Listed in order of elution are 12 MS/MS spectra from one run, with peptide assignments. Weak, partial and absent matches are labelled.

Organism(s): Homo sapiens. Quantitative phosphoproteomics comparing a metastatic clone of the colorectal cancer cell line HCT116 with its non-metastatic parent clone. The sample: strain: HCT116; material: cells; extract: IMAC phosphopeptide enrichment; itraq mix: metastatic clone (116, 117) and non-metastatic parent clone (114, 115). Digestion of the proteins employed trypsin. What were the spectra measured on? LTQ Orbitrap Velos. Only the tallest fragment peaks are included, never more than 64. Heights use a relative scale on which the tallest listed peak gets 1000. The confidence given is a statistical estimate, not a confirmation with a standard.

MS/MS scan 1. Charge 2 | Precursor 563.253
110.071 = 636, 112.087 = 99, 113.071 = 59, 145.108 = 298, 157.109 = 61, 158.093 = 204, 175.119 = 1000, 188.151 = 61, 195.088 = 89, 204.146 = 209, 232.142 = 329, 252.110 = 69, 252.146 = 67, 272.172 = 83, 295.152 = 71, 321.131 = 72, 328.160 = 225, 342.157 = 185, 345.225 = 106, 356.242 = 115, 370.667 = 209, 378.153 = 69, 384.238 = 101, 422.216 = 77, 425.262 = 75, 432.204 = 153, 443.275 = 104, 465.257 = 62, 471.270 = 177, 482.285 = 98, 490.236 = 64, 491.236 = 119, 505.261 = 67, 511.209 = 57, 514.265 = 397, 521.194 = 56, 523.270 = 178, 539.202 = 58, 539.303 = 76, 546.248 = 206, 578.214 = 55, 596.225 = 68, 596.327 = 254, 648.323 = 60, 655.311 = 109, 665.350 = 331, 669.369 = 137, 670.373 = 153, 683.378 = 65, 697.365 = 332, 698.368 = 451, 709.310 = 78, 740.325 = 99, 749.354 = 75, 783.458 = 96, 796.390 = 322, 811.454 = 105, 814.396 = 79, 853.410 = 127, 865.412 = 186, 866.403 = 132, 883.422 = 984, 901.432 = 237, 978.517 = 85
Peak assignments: 175.119 is y1 +R, 345.225 is y3 +GL, 482.285 is y4 +H, 539.303 is y5 +G, 596.327 is y6 +G, 232.142 is b1 +(itraq4)-S, 157.109 is y1-H2O, 158.093 is y1-NH3, 465.257 is y4-NH3, 665.350 is y7-H3PO4, 796.390 is y8-H3PO4, 432.204 is b3-H3PO4, 546.248 is b5-H3PO4, 342.157 is b6-H3PO4++, 740.325 is b7-H3PO4, 370.667 is b7-H3PO4++, 853.410 is b8-H3PO4, 204.146 is a1, 514.265 is precursor-H3PO4++, 195.088 is internal-GH, 252.110 is internal-GGH, 110.071 is imm(H), 112.087 is imm(R-NH3), 145.108 is whole tag
Call: (itraq4)-SMS(ph)GGHGLR, probability 0.98
Modifications: an iTRAQ 4-plex tag on the N-terminus and phosphorylation on S3; Molecular formula: C39[13C]3H73N15[15N]O16PS; Theoretical neutral mass: 1124.4920 Da; Share of listed intensity explained: 51%; Cleavages seen: 6 of 8; Source protein: Tuberin (TSC2, P49815)

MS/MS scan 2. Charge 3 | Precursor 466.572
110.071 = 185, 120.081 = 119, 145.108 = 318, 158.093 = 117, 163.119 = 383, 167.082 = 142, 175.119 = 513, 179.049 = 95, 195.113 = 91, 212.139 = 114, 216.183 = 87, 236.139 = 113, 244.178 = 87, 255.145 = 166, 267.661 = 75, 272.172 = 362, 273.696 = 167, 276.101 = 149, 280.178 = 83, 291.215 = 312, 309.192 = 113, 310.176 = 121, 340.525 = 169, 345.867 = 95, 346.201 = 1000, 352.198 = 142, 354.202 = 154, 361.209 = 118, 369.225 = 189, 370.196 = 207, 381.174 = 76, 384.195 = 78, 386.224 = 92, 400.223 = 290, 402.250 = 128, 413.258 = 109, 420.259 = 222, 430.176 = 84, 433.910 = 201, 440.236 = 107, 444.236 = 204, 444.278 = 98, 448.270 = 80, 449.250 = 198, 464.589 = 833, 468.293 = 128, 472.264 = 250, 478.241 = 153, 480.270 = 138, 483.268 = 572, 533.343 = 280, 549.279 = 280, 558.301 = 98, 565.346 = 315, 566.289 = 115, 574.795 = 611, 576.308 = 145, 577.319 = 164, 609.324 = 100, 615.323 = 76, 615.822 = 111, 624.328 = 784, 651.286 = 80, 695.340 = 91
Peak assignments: none
Call: unknown

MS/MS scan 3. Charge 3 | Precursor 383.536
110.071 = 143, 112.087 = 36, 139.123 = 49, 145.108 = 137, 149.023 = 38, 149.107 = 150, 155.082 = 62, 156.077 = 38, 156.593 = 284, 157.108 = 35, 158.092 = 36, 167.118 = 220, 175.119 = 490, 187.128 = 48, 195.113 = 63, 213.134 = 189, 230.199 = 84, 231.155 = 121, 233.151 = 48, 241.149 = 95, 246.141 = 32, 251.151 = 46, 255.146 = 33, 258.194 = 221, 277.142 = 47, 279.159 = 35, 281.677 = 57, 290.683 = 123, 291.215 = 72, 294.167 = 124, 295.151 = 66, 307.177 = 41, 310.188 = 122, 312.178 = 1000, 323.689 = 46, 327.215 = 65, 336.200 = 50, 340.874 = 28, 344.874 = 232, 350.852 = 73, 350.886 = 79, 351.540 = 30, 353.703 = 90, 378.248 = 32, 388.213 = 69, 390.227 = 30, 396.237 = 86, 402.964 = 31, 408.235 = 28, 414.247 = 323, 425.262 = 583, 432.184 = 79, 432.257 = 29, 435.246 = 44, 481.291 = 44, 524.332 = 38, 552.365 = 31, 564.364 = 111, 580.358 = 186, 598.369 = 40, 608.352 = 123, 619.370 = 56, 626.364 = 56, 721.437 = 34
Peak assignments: 175.119 is y1 +R, 312.178 is y2 +H, 156.593 is y2++, 425.262 is y3 +L, 213.134 is y3++, 157.108 is y1-H2O, 158.092 is y1-NH3, 294.167 is y2-H2O, 295.151 is y2-NH3, 408.235 is y3-NH3, 353.703 is y6-H2O++, 327.215 is b2-H3PO4, 626.364 is b5-H3PO4, 251.151 is internal-LH, 110.071 is imm(H), 112.087 is imm(R-NH3), 145.108 is whole tag
Call: (itraq4)-S(ph)LGLELHR, probability 0.20; else (itraq4)-S(ph)LGLEHLR, probability 0.20
These differ by one swap of neighbours.

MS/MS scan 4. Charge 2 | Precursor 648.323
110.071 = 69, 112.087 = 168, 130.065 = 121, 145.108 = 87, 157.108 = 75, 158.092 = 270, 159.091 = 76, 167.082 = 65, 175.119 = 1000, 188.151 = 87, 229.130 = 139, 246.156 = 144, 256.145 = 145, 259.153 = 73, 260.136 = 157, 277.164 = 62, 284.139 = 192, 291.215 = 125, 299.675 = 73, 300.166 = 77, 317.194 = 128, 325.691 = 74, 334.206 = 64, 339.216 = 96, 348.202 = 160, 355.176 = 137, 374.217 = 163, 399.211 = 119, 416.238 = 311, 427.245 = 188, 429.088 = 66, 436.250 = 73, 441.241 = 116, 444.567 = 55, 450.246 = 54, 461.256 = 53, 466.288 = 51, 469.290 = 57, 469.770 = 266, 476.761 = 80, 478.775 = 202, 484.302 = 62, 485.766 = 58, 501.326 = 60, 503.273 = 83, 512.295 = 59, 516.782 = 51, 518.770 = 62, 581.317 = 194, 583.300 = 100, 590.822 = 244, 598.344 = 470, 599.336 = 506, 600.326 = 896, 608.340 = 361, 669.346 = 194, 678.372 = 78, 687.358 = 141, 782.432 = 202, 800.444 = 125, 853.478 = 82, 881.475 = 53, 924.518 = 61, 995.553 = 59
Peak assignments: 175.119 is y1 +R, 246.156 is y2 +A, 317.194 is y3 +A, 503.273 is y4 +W, 600.326 is y5 +P, 260.136 is b1 +(itraq4)-D, 416.238 is b2 +R, 157.108 is y1-H2O, 158.092 is y1-NH3, 229.130 is y2-NH3, 300.166 is y3-NH3, 583.300 is y5-NH3, 669.346 is y6-H3PO4, 782.432 is y7-H3PO4, 469.770 is y8-H3PO4++, 399.211 is b2-NH3, 512.295 is b3-NH3, 598.344 is b4-H3PO4, 299.675 is b4-H3PO4++, 348.202 is b5-H3PO4++, 881.475 is b6-H3PO4, 441.241 is b6-H3PO4++, 476.761 is b7-H3PO4++, 501.326 is a3, 599.336 is precursor-H3PO4++, 256.145 is internal-PW-CO, 284.139 is internal-PW, 355.176 is internal-PWA, 112.087 is imm(R-NH3), 159.091 is imm(W), 145.108 is whole tag
Call: (itraq4)-DRLS(ph)PWAAR, probability 0.99
Modifications: an iTRAQ 4-plex tag on the N-terminus and phosphorylation on S4; Molecular formula: C51[13C]3H87N17[15N]O17P; Theoretical neutral mass: 1294.6305 Da; Share of listed intensity explained: 66%; Cleavages seen: 7 of 8; Source protein: Centrosomal protein of 128 kDa (CEP128, Q6ZU80)

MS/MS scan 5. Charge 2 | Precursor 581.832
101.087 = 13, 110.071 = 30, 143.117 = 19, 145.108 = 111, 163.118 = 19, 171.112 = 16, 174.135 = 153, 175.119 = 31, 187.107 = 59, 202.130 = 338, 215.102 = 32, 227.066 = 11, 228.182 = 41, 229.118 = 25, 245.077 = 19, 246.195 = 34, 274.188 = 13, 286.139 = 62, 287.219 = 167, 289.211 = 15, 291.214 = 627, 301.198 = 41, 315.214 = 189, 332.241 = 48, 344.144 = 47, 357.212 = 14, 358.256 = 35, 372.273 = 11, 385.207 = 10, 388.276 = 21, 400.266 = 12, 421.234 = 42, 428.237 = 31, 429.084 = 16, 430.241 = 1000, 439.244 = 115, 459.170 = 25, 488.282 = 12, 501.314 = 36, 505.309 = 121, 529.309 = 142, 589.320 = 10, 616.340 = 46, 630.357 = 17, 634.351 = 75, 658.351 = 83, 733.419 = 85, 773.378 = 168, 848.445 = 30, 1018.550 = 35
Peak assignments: 291.214 is y1 +K(itraq4), 505.309 is y3 +DV, 634.351 is y4 +E, 733.419 is y5 +V, 848.445 is y6 +D, 202.130 is b1 +(itraq4)-G, 315.214 is b2 +L, 430.241 is b3 +D, 529.309 is b4 +V, 658.351 is b5 +E, 773.378 is b6 +D, 274.188 is y1-NH3, 372.273 is y2-H2O, 488.282 is y3-NH3, 616.340 is y4-H2O, 174.135 is a1, 287.219 is a2, 501.314 is a4, 630.357 is a5, 187.107 is internal-DV-CO, 215.102 is internal-DV, 227.066 is internal-ED-H2O, 229.118 is internal-LD, 245.077 is internal-ED, 344.144 is internal-DVE, 459.170 is internal-DVED, 145.108 is whole tag
Call: (itraq4)-GLDVEDVK(itraq4), probability 0.99
Modifications: an iTRAQ 4-plex tag on the N-terminus and an iTRAQ 4-plex tag on K8; Molecular formula: C45[13C]6H87N11[15N]2O17; Theoretical neutral mass: 1161.6485 Da; Share of listed intensity explained: 84%; Cleavages seen: 7 of 7

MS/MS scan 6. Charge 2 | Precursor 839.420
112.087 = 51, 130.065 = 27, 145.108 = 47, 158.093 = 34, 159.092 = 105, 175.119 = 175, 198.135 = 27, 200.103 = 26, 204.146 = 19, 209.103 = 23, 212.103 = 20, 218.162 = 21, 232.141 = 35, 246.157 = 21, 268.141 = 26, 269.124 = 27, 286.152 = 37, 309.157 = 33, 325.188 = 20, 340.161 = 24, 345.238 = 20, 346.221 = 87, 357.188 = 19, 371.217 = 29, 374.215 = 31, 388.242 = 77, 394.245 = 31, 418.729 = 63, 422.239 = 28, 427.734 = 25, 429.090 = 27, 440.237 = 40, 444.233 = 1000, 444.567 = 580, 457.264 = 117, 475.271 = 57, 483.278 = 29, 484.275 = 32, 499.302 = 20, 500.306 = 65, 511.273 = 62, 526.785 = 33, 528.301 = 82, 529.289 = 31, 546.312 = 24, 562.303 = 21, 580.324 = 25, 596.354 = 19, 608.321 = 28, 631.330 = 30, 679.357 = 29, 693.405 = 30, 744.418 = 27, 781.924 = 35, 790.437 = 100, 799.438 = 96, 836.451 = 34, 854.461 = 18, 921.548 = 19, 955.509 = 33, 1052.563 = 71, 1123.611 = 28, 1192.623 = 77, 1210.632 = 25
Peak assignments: 175.119 is y1 +R, 374.215 is y3 +AQ, 631.330 is y5 +WA, 744.418 is y6 +L, 955.509 is y8 +PN, 1052.563 is y9 +P, 526.785 is y9++, 562.303 is y10++ +A, 232.141 is b1 +(itraq4)-S, 388.242 is b2 +R, 158.093 is y1-NH3, 286.152 is y2-NH3, 357.188 is y3-NH3, 1192.623 is y11-H3PO4, 371.217 is b2-NH3, 457.264 is b3-H3PO4, 528.301 is b4-H3PO4, 836.451 is b7-H3PO4, 418.729 is b7-H3PO4++, 475.271 is b8-H3PO4++, 204.146 is a1, 790.437 is precursor-H3PO4++, 309.157 is internal-PPN, 325.188 is internal-PNL, 422.239 is internal-PPNL, 511.273 is internal-PNLW, 608.321 is internal-PPNLW, 679.357 is internal-PPNLWA, 112.087 is imm(R-NH3), 159.092 is imm(W), 145.108 is whole tag
Call: (itraq4)-SRS(ph)APPNLWAAQR, probability 0.98
Modifications: an iTRAQ 4-plex tag on the N-terminus and phosphorylation on S3; Molecular formula: C67[13C]3H113N23[15N]O22P; Theoretical neutral mass: 1676.8270 Da; Share of listed intensity explained: 39%; Cleavages seen: 9 of 12; Source protein: Bcl2-associated agonist of cell death (BAD, Q92934)

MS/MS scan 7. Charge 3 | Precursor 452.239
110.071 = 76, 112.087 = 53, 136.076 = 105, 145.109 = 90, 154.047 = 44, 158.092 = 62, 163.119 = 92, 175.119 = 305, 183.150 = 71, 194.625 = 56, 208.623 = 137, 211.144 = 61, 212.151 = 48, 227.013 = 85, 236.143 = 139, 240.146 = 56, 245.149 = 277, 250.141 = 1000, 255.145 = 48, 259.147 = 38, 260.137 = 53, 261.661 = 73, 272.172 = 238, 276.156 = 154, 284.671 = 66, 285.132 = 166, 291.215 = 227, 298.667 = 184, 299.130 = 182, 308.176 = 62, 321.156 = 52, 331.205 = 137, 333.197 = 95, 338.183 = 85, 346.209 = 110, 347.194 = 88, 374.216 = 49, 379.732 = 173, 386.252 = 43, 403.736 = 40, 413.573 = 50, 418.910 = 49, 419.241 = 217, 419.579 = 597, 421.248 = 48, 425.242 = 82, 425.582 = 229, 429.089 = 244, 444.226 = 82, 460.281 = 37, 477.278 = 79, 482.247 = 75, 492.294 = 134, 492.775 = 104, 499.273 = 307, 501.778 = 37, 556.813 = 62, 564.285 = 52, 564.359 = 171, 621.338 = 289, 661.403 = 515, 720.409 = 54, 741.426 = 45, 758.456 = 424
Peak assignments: none
Call: none found

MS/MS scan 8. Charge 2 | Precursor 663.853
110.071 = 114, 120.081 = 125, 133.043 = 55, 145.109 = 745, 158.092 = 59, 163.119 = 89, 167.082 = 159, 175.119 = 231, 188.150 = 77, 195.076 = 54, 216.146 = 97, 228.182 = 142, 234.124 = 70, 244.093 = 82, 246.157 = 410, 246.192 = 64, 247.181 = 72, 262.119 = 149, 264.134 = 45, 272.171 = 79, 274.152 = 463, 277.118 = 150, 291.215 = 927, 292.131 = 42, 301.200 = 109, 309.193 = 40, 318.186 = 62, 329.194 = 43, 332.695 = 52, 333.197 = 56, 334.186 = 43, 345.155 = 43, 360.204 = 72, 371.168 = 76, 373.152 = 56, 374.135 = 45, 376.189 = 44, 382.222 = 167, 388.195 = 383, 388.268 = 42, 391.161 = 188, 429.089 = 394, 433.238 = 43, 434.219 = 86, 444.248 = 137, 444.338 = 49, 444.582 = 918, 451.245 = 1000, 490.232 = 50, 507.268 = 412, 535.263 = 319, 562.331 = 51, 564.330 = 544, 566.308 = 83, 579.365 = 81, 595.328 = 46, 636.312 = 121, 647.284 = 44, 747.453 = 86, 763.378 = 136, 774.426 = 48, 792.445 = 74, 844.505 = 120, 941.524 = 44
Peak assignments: 291.215 is y1 +K(itraq4), 451.245 is y2 +C(cam), 564.330 is y3 +L, 792.445 is y5 +EV, 274.152 is b1 +(itraq4)-E, 388.195 is b2 +N, 535.263 is b3 +F, 763.378 is b5 +EV, 433.238 is y2-H2O, 434.219 is y2-NH3, 774.426 is y5-H2O, 371.168 is b2-NH3, 647.284 is b4-NH3, 246.157 is a1, 360.204 is a2, 507.268 is a3, 234.124 is internal-NF-CO, 262.119 is internal-NF, 277.118 is internal-FE, 373.152 is internal-NFE-H2O, 376.189 is internal-FEV, 391.161 is internal-NFE, 490.232 is internal-NFEV, 120.081 is imm(F), 133.043 is imm(C(cam)), 145.109 is whole tag
Call: (itraq4)-ENFEVLC(cam)K(itraq4), probability 0.90
Modifications: an iTRAQ 4-plex tag on the N-terminus, carbamidomethylation on C7 and an iTRAQ 4-plex tag on K8; Molecular formula: C53[13C]6H95N13[15N]2O17S; Theoretical neutral mass: 1325.6893 Da; Share of listed intensity explained: 61%; Cleavages seen: 6 of 7; Source protein: Serotransferrin (TF, Q29443)

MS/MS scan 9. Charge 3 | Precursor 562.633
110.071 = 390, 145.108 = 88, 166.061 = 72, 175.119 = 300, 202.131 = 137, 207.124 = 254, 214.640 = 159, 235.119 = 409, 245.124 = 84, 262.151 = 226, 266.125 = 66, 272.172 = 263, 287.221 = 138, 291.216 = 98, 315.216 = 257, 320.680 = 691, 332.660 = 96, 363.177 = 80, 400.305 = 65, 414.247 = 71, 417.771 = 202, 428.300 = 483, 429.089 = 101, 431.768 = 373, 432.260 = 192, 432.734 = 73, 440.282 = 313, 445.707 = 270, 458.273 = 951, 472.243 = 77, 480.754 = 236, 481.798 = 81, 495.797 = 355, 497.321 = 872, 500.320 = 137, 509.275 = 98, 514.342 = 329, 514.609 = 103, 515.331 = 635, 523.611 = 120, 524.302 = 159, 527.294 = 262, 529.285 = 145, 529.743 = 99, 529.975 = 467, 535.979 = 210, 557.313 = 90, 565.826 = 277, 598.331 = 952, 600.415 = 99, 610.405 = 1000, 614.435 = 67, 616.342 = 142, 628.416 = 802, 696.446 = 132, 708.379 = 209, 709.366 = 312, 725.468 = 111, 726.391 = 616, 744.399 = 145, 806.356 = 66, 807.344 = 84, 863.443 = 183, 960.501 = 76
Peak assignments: 175.119 is y1 +R, 262.151 is y2 +S, 458.273 is y4 +PV, 529.743 is y9++, 202.131 is b1 +(itraq4)-G, 315.216 is b2 +I, 428.300 is b3 +L, 515.331 is b4 +S, 628.416 is b5 +L, 725.468 is b6 +P, 431.768 is b7++ +H, 495.797 is b8++ +Q, 245.124 is y2-NH3, 527.294 is y5-H3PO4, 598.331 is y6-H3PO4, 726.391 is y7-H3PO4, 806.356 is y7-H2O, 807.344 is y7-NH3, 863.443 is y8-H3PO4, 960.501 is y9-H3PO4, 480.754 is y9-H3PO4++, 497.321 is b4-H2O, 610.405 is b5-H2O, 565.826 is b10-H3PO4++, 287.221 is a2, 400.305 is a3, 600.415 is a5, 529.975 is precursor-H3PO4+++, 207.124 is internal-PH-CO, 235.119 is internal-PH, 266.125 is internal-HQ, 363.177 is internal-PHQ, 110.071 is imm(H), 145.108 is whole tag
Call: (itraq4)-GILSLPHQAS(ph)PVSR, probability 0.99
Modifications: an iTRAQ 4-plex tag on the N-terminus and phosphorylation on S10; Molecular formula: C68[13C]3H121N21[15N]O23P; Theoretical neutral mass: 1684.8784 Da; Share of listed intensity explained: 69%; Cleavages seen: 11 of 13; Source protein: E3 SUMO-protein ligase PIAS1 (PIAS1, O75925)

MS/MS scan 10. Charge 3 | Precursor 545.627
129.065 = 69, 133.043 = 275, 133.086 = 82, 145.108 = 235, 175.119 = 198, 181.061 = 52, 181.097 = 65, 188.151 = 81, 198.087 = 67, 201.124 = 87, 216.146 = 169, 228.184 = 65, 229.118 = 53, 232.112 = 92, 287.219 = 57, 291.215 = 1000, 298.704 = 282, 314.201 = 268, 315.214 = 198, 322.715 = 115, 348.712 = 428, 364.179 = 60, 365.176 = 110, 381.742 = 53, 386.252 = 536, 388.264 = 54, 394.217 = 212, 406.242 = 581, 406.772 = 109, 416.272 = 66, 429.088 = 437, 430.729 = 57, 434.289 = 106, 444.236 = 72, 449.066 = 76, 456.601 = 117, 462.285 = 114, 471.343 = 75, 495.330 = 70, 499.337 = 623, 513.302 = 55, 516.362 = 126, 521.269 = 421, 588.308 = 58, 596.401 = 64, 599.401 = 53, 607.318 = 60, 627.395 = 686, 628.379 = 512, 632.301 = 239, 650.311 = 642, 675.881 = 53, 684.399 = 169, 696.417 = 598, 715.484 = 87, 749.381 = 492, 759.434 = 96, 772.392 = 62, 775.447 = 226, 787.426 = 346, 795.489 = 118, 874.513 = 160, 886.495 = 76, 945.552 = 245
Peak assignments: 291.215 is y1 +K(itraq4), 406.242 is y2 +D, 521.269 is y3 +D, 650.311 is y4 +E, 749.381 is y5 +V, 386.252 is b2 +(itraq4)-LQ, 499.337 is b3 +I, 627.395 is b4 +Q, 787.426 is b5 +C(cam), 886.495 is b6 +V, 632.301 is y4-H2O, 471.343 is a3, 599.401 is a4, 759.434 is a5, 201.124 is internal-VE-CO, 229.118 is internal-VE, 133.043 is imm(C(cam)), 145.108 is whole tag
Call: (itraq4)-LQIQC(cam)VVEDDK(itraq4), probability 0.99
Modifications: an iTRAQ 4-plex tag on the N-terminus, carbamidomethylation on C5 and an iTRAQ 4-plex tag on K11; Molecular formula: C64[13C]6H119N17[15N]2O23S; Theoretical neutral mass: 1633.8589 Da; Share of listed intensity explained: 50%; Cleavages seen: 9 of 10

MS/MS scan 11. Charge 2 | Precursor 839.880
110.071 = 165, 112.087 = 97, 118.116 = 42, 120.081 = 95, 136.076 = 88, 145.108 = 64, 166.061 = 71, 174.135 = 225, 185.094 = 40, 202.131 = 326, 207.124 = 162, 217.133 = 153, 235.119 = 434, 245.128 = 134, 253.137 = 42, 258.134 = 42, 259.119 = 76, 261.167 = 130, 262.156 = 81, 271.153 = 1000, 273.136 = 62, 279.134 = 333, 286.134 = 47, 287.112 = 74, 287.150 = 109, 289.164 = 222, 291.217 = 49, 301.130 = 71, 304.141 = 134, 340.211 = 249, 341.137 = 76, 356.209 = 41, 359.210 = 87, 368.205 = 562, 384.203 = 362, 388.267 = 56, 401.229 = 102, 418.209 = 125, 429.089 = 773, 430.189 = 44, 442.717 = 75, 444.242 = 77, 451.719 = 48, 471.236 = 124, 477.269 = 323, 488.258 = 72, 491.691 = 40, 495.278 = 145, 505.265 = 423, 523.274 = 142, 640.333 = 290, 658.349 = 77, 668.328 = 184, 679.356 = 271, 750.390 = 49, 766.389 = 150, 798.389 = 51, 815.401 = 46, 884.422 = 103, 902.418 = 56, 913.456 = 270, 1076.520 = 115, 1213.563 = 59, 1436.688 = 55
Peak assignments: 279.134 is y2 +PY, 679.356 is y5 +PFR, 766.389 is y6 +S, 913.456 is y7 +F, 1076.520 is y8 +Y, 202.131 is b1 +(itraq4)-G, 418.209 is y3-NH3, 271.153 is b2-H3PO4, 368.205 is b3-H3PO4, 505.265 is b4-H3PO4, 668.328 is b5-H3PO4, 815.401 is b6-H3PO4, 451.719 is b7-H3PO4++, 174.135 is a1, 341.137 is a2, 185.094 is internal-SP, 207.124 is internal-PH-CO, 217.133 is internal-PF-CO, 235.119 is internal-PH, 245.128 is internal-PF, 273.136 is internal-HY-CO, 301.130 is internal-HY, 401.229 is internal-PFR, 488.258 is internal-SPFR, 110.071 is imm(H), 112.087 is imm(R-NH3), 120.081 is imm(F), 136.076 is imm(Y), 145.108 is whole tag
Call: (itraq4)-GS(ph)PHYFSPFRPY, probability 0.99
Modifications: an iTRAQ 4-plex tag on the N-terminus and phosphorylation on S2; Molecular formula: C75[13C]3H104N18[15N]O21P; Theoretical neutral mass: 1677.7463 Da; Share of listed intensity explained: 57%; Cleavages seen: 6 of 11; Source protein: Serine/arginine-rich splicing factor 9 (SRSF9, Q13242)

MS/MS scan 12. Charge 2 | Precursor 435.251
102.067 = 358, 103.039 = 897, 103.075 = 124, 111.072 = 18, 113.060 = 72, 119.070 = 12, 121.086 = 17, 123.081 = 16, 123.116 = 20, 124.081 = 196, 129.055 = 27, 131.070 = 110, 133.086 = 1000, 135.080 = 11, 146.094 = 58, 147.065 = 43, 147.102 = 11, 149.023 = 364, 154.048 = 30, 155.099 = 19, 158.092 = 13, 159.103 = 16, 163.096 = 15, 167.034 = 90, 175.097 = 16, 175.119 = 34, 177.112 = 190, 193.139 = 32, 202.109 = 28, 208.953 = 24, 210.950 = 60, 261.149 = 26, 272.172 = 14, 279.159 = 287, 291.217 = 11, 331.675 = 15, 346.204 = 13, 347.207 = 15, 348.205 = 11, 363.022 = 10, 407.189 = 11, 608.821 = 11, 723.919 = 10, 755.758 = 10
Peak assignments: none
Call: not identified